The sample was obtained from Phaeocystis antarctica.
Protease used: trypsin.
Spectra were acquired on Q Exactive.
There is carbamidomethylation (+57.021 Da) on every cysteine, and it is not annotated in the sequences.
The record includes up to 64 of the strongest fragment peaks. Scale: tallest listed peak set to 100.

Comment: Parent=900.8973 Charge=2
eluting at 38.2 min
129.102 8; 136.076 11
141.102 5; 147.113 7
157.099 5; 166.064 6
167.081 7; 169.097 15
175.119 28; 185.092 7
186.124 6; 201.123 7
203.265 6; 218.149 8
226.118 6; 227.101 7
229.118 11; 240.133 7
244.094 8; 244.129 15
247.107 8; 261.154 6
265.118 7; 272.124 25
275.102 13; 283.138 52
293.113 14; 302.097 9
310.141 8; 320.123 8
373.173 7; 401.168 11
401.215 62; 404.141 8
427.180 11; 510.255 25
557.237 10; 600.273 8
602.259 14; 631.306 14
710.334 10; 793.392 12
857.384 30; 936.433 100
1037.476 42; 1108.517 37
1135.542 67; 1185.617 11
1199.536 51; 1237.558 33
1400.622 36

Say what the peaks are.
y1 147.113, y2 218.149, y4 510.255, y6 710.334, y8 936.433, y9 1037.476, y10 1108.517, y11 1237.558, y12 1400.622, b3 272.124, b4 401.168, y1-H2O 129.102, y2-NH3 201.123, a3 244.129, a4 373.173, PEAE internal 427.180, Y immonium 136.076

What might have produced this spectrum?
GDVEYEATPEAEYEAK
Match confidence: confident, 99%

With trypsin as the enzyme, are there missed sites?
Count: 0.

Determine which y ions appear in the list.
y1, y2, y4, y6, y8, y9, y10, y11 and y12.